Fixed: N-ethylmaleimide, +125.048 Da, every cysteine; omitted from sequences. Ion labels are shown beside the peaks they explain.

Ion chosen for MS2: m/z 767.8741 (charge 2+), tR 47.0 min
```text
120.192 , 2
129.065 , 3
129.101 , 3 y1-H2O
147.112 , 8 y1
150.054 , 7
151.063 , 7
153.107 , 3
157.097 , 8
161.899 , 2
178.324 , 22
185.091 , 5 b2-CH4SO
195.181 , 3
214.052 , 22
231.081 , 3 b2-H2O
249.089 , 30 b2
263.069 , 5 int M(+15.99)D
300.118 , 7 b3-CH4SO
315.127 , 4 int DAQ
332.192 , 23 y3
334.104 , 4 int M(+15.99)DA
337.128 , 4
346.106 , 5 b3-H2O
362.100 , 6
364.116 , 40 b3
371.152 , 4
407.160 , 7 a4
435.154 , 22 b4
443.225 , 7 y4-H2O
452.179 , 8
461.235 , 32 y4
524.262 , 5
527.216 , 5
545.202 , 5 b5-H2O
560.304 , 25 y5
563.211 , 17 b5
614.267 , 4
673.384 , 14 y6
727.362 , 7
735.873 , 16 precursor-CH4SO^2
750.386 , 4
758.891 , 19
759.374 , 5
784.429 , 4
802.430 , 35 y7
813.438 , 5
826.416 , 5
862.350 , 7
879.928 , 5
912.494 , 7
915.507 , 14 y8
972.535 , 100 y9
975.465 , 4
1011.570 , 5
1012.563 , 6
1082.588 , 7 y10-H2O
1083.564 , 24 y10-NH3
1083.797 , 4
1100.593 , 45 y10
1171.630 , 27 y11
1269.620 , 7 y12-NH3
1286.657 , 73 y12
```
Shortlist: {"TM(+15.99)DAQGLEIVEGQK": "99%"}
Molecular formula: C63H107N17O25S | Theoretical neutral mass: 1533.7345 Da | Neutral mass: 1533.734 Da

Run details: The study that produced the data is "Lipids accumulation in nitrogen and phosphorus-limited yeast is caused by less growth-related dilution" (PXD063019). The study covers Yarrowia lipolytica and Rhodotorula toruloides. Sample conditions: strain: IFO0880; material: cells; method: label-free data-dependent acquisition, Orbitrap Fusion Lumos. Protease used: trypsin. Note that fragmentation was by HCD.